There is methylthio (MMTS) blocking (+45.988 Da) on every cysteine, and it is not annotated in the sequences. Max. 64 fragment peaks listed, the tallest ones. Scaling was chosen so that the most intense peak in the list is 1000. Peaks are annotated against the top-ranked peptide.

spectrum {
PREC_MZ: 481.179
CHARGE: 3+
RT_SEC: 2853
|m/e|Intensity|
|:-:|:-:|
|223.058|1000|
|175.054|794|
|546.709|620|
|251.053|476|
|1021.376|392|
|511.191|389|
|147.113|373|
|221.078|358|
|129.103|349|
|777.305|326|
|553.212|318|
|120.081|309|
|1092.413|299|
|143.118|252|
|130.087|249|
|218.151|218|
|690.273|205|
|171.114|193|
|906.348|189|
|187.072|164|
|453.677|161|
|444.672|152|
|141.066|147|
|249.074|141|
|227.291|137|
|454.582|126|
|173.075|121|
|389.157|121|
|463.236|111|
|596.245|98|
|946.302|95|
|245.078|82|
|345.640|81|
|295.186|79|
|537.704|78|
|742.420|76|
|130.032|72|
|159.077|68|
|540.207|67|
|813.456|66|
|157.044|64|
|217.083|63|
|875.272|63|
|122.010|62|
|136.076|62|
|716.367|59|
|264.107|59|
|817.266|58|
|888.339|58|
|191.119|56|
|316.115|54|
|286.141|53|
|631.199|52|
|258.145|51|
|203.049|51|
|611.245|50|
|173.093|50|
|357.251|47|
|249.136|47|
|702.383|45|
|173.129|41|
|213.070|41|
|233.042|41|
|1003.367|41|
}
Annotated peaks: 129.103 -> y1-H2O | 130.087 -> y1-NH3 | 143.118 -> internal-VA-CO | 147.113 -> y1 | 159.077 -> internal-AD-CO | 171.114 -> internal-VA | 187.072 -> internal-AD | 217.083 -> internal-ES | 221.078 -> internal-CV-CO | 223.058 -> a2 | 233.042 -> b2-H2O | 245.078 -> internal-DE | 249.074 -> internal-CV | 251.053 -> b2 | 258.145 -> y2-H2O | 286.141 -> internal-VAD | 316.115 -> internal-ADE | 345.640 -> y6²⁺ | 389.157 -> y7²⁺ | 444.672 -> y8-H2O²⁺ | 453.677 -> y8²⁺ | 511.191 -> y9²⁺ | 537.704 -> y10-H2O²⁺ | 546.709 -> y10²⁺ | 553.212 -> y5 | 596.245 -> y11²⁺ | 690.273 -> y6 | 777.305 -> y7 | 888.339 -> y8-H2O | 906.348 -> y8 | 1003.367 -> y9-H2O | 1021.376 -> y9 | 1092.413 -> y10
Rank 1: TCVADESHAGCEK
Reliability: very high
Other candidates: none found
Mods: only the fixed ones; Chemical formula: C54H88N16O22S4; Calculated mass: 1440.5142 Da; Matched intensity: 69%; Bonds covered: 8 of 12; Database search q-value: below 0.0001; Taxon: Bos taurus; Neutral mass: 1440.515 Da

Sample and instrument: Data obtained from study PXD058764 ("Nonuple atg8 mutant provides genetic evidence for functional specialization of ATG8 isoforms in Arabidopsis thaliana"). The sample originates from Arabidopsis thaliana. Proteolytic enzyme: trypsin. Which instrument and fragmentation? Orbitrap Exploris 480 and HCD.